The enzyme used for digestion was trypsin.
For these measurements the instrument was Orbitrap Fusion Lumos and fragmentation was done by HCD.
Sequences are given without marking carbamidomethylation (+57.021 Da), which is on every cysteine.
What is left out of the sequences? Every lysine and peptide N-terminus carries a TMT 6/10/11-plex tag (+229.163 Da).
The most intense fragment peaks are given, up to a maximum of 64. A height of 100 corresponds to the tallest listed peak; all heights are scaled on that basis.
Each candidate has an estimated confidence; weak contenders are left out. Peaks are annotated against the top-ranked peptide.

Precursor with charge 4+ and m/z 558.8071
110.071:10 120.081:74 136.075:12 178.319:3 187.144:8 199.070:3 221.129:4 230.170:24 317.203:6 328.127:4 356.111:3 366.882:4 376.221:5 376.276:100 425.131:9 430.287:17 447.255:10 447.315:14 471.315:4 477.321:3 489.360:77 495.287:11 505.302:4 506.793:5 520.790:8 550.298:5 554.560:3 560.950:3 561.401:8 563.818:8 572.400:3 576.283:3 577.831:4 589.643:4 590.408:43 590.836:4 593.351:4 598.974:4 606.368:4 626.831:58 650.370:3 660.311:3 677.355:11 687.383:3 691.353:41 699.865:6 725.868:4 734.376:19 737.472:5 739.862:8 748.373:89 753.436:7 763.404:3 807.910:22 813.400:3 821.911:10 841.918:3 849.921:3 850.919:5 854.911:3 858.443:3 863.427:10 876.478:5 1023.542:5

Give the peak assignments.
376.276 → y(1) +K
489.360 → y(2) +L
590.408 → y(3) +T
737.472 → y(4) +F
317.203 → b(1) +S
430.287 → b(2) +I
593.351 → b(3) +Y
650.370 → b(4) +G
447.255 → b(6)(2+) +SR
520.790 → b(7)(2+) +F
626.831 → b(9)(2+) +PD
691.353 → b(10)(2+) +E
748.373 → b(11)(2+) +N
821.911 → b(12)(2+) +F
572.400 → y(3)-18
876.478 → b(6)-17
1023.542 → b(7)-17
739.862 → b(11)-17(2+)
813.400 → b(12)-17(2+)
863.427 → b(13)-18(2+)
120.081 → immonium F
136.075 → immonium Y
230.170 → tag ion

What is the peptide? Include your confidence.
  SIYGSRFPDENFTLK 99%